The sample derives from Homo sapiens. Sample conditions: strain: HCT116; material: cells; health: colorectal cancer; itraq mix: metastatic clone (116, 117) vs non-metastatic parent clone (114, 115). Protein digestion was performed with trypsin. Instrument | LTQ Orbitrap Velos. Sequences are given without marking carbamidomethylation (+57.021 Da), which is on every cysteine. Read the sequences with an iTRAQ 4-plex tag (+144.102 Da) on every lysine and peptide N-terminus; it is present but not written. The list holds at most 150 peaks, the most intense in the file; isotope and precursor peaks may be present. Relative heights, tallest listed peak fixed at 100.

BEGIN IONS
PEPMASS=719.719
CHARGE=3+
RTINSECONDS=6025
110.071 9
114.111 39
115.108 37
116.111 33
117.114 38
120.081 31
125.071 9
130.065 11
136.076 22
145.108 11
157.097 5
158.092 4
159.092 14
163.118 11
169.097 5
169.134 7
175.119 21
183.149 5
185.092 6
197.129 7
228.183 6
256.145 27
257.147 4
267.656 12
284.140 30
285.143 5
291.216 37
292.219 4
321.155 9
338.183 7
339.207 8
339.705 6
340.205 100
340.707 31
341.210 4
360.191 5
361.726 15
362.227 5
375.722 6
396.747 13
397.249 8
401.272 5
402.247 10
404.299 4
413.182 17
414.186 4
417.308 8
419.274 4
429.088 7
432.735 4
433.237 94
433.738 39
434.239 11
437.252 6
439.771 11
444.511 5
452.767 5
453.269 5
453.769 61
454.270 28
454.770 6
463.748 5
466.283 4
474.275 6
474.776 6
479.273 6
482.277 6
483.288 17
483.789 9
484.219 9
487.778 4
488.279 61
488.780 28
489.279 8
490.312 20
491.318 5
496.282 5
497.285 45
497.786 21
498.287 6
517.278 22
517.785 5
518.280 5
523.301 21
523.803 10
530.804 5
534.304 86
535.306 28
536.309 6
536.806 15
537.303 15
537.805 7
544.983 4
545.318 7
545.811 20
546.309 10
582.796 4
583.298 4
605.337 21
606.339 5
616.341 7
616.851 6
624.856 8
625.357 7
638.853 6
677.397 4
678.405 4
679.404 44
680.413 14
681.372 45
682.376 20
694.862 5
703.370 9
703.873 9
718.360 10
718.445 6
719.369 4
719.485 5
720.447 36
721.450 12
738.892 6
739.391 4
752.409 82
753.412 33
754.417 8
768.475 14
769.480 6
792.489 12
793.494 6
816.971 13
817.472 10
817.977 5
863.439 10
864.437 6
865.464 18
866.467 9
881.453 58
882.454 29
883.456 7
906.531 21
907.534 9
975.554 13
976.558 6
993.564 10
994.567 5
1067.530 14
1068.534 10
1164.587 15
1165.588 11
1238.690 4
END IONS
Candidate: KFDLNSPWEAFPVYR
Certainty: 0.99
Formula: C98[13C]6H149N23[15N]2O25
Intensity explained: 69%
Backbone bonds with an ion: 13 of 14
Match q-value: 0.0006
From protein: NADH dehydrogenase [ubiquinone] iron-sulfur protein 3, mitochondrial (NDUFS3, O75489)
Order not fixed by the main ion series: F2-D3
Labelled peaks: b3++ (340.205); y4+ (534.304); y6+ (752.409); b5++ (453.769); b6-H2O++ (488.279); y7+ (881.453); y5+ (681.372); b6++ (497.285); b3+ (679.404); reporter (114.111); reporter (117.114); reporter (115.108); reporter (116.111); y6+ isotope (753.412); b3++ isotope (340.707); immonium F (120.081); PW internal (284.140); y7+ isotope (882.454); b5++ isotope (454.270); b6-H2O++ isotope (488.780); y4+ isotope (535.306); PW-CO internal (256.145); y4-NH3+ (517.278); immonium Y (136.076); y1+ (175.119); b5+ (906.531); b6++ isotope (497.786); b7++ (545.811); y5+ isotope (682.376); PWE internal (413.182); y9+ (1164.587); b7-NH3++ (537.303); b7-H2O++ (536.806); y8+ (1067.530); immonium W (159.092); b3+ isotope (680.413); b4++ (396.747); b6-H2O+ (975.554); b4+ (792.489); y4++ (267.656); y9+ isotope (1165.588); cleaved tag (145.108); y7-H2O+ (863.439); b6+ (993.564); b7++ isotope (546.309); y8+ isotope (1068.534); PWEA internal (484.219); y2-NH3+ (321.155); b9++ (703.370); b9++ isotope (703.873); b5+ isotope (907.534); b1+ (417.308); b6-H2O++ 2nd isotope (489.279); b4++ isotope (397.249); y6+ 2nd isotope (754.417); y7+ 2nd isotope (883.456); y2+ (338.183); PV internal (197.129); b7-NH3++ isotope (537.805); PV-CO internal (169.134); SP internal (185.092); y7-H2O+ isotope (864.437); y3+ (437.252); b6-H2O+ isotope (976.558); b10++ (738.892); y4+ 2nd isotope (536.309); b5++ 2nd isotope (454.770); b6++ 2nd isotope (498.287); b8++ (638.853); b4+ isotope (793.494); b6+ isotope (994.567); b9-NH3++ (694.862); y4-NH3+ isotope (518.280); SP-CO internal (157.097); PVY internal (360.191); PW internal isotope (285.143); b3++ 2nd isotope (341.210); y9++ (582.796); y9++ isotope (583.298); PW-CO internal isotope (257.147); b10++ isotope (739.391); y1-NH3+ (158.092); PWE internal isotope (414.186)